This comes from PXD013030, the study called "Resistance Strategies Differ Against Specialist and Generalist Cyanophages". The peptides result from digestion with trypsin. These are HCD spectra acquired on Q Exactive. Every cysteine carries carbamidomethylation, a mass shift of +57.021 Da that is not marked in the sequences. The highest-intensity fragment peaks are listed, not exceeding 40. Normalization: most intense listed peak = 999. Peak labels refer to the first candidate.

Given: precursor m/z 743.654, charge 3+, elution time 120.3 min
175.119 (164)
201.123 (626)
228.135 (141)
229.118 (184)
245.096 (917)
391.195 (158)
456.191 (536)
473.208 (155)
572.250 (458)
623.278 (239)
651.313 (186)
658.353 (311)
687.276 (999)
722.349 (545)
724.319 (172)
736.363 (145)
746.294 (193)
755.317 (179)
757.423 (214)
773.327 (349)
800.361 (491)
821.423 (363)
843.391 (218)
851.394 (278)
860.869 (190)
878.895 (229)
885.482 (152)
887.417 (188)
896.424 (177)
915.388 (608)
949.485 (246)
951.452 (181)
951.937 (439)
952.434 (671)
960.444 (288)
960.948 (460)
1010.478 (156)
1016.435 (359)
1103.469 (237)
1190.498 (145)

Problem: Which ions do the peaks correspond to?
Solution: {"175.119": "y1 +R", "572.250": "y4 +YM[+15.9949]S", "687.276": "y5 +D", "800.361": "y6 +I", "915.388": "y7 +D", "1016.435": "y8 +T", "1103.469": "y9 +S", "1190.498": "y10 +S", "773.327": "y15^2", "229.118": "b2 +DL", "473.208": "b4 +PM[+15.9949]", "623.278": "y5-CH4SO", "736.363": "y6-CH4SO", "851.394": "y7-CH4SO", "952.434": "y8-CH4SO", "201.123": "a2", "245.096": "int PM[+15.9949]", "456.191": "int PM[+15.9949]PN"}

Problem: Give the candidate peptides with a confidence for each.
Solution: DLPM[+15.9949]PNPGGGSSSTDIDYM[+15.9949]SR (prob. 99%)
Apparently also in the isolation window: QQLINTHQTHGTDTGSAEVQVAM[+15.9949]LSER, charge 4, m/z 742.61; its peaks: y3 391.195, y5 651.313, y6 722.349, y7 821.423